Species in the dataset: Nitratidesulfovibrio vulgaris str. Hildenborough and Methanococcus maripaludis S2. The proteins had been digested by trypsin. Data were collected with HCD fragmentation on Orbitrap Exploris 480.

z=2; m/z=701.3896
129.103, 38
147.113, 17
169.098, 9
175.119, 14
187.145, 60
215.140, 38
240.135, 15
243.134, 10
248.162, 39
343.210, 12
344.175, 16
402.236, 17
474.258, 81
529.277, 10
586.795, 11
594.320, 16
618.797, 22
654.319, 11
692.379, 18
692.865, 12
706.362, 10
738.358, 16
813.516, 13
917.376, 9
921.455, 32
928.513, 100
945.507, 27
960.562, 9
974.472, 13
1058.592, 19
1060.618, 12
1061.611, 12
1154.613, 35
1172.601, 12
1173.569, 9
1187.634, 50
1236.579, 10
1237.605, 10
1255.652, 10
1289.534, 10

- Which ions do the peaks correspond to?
  - 147.113: y(1)
- 248.162: y(2)
- 474.258: y(4)
- 945.507: y(8)
- 1058.592: y(9)
- 1187.634: y(10)
- 594.320: y(10)(2+)
- 215.140: b(2)
- 928.513: b(8)
- 1154.613: b(10)
- 1255.652: b(11)
- 129.103: y(1)-H2O
- 187.145: a(2)
- 692.379: prec-H2O(2+)
- 692.865: prec-NH3(2+)
- 243.134: internal-IE

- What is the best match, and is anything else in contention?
  TIELTVRDPETK
Probability correct: 0.99